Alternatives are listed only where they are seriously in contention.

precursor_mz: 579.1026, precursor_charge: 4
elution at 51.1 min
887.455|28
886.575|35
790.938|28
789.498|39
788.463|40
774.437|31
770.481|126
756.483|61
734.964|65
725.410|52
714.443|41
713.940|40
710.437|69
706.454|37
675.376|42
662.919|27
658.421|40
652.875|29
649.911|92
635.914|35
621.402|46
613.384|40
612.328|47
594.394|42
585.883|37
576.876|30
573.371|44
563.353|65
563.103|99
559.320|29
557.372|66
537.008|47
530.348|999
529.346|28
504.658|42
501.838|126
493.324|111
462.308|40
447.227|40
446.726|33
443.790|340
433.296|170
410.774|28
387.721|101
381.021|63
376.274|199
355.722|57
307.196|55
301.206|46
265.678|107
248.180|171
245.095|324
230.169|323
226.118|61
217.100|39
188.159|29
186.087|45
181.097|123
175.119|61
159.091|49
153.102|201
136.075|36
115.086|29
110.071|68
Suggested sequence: ALK[TMT6plex]DVK[TMT6plex]GQIGAPM[Oxidation]PGK[TMT6plex] [high, 95%]
Chemical formula: C95[13C]12H184N23[15N]3O27S
Precursor mass error: -2.0 ppm
Backbone bonds with an ion: 10 of 15
Measured neutral mass: 2312.381 Da
Fragment ions:
887.455|28 <unassigned>
886.575|35 <unassigned>
790.938|28 <unassigned>
789.498|39 <unassigned>
788.463|40 <unassigned>
774.437|31 <y5>
770.481|126 <b11^2+>
756.483|61 <b5>
734.964|65 <b10^2+>
725.410|52 <unassigned>
714.443|41 <unassigned>
713.940|40 <unassigned>
710.437|69 <y5-64>
706.454|37 <b9^2+>
675.376|42 <unassigned>
662.919|27 <unassigned>
658.421|40 <unassigned>
652.875|29 <unassigned>
649.911|92 <b8^2+>
635.914|35 <unassigned>
621.402|46 <unassigned>
613.384|40 <y4-64>
612.328|47 <unassigned>
594.394|42 <unassigned>
585.883|37 <b7^2+>
576.876|30 <b7-18^2+>
573.371|44 <unassigned>
563.353|65 <precursor-64^4+ isotope>
563.103|99 <precursor-64^4+>
559.320|29 <unassigned>
557.372|66 <b6^2+>
537.008|47 <unassigned>
530.348|999 <y3>
529.346|28 <unassigned>
504.658|42 <unassigned>
501.838|126 <unassigned>
493.324|111 <unassigned>
462.308|40 <unassigned>
447.227|40 <unassigned>
446.726|33 <unassigned>
443.790|340 <unassigned>
433.296|170 <y2>
410.774|28 <unassigned>
387.721|101 <y5^2+>
381.021|63 <unassigned>
376.274|199 <y1>
355.722|57 <y5-64^2+>
307.196|55 <unassigned>
301.206|46 <unassigned>
265.678|107 <y3^2+>
248.180|171 <unassigned>
245.095|324 <unassigned>
230.169|323 <tag ion>
226.118|61 <int(GAP)>
217.100|39 <unassigned>
188.159|29 <unassigned>
186.087|45 <unassigned>
181.097|123 <unassigned>
175.119|61 <unassigned>
159.091|49 <unassigned>
153.102|201 <unassigned>
136.075|36 <unassigned>
115.086|29 <unassigned>
110.071|68 <unassigned>

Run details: The sample was taken from Mus musculus. Digestion of the proteins employed trypsin. MS2 spectra: HCD, acquired on Q Exactive Plus.